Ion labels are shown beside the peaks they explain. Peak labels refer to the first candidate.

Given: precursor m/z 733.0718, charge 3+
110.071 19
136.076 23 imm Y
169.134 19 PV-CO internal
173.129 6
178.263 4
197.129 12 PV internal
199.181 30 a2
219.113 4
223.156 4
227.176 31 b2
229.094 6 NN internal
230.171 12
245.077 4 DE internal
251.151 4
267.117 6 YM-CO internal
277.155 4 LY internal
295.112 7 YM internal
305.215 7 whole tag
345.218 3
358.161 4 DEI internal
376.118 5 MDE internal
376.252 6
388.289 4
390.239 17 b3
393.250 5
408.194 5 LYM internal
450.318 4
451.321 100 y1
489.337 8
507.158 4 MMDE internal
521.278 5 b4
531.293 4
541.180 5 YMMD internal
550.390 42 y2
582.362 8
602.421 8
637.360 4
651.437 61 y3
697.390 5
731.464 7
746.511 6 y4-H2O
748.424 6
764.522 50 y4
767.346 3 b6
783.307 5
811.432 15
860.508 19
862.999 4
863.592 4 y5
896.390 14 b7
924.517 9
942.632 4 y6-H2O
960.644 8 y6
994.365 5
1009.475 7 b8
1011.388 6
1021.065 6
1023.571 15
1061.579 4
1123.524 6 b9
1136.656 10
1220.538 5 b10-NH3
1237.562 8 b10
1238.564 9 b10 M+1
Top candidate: ILYMMDEINNPVLTVK(tmtpro) (firm)
Mods: a TMTpro tag on K16
Monoisotopic mass: 2196.1859 Da
Precursor mass error: +3.5 ppm
Explained intensity: 70%
Cleavages seen: 13 of 15
Residues the ladder does not order: M5-D6

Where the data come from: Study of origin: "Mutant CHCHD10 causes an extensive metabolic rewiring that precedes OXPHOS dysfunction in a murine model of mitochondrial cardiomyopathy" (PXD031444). Species sampled: Mus musculus. Experimental condition: material: heart. Proteins were subjected to digestion with trypsin. The instrument in this experiment was Orbitrap Fusion Lumos; ions were fragmented by HCD.